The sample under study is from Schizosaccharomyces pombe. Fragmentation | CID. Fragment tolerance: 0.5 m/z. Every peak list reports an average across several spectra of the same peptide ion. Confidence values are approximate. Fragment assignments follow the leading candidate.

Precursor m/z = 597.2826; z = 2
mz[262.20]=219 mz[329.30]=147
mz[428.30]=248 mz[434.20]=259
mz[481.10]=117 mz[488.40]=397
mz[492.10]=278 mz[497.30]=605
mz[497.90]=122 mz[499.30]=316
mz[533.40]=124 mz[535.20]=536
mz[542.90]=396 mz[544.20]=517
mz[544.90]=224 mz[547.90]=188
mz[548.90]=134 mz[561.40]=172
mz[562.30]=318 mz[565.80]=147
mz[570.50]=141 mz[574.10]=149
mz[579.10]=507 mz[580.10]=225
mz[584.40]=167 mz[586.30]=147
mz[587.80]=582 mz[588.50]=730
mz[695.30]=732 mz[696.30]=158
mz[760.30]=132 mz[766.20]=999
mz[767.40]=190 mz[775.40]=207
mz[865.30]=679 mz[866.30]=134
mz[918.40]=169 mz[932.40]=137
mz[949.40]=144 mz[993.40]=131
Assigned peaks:
262.20 → y2 +SR
434.20 → y4 +GD
535.20 → y5 +T
695.30 → y6 +C(+57.02)
766.20 → y7 +A
865.30 → y8 +V
993.40 → y9 +Q
497.30 → y9^2+
329.30 → b3 +SLQ
428.30 → b4 +V
499.30 → b5 +A
760.30 → b7 +C(+57.02)T
932.40 → b9 +GD
544.90 → y10-H2O^2+
588.50 → precursor-H2O^2+
696.30 → y6 M+1
866.30 → y8 M+1
Top hit: SLQVAC(+57.02)TGDSR, probability 0.99
Mods: carbamidomethylation on C6
Elemental formula: C46H80N16O19S
Explained intensity: 54%
Organism: Schizosaccharomyces pombe
Order taken from the database: S1-L2, G8-D9, S10-R11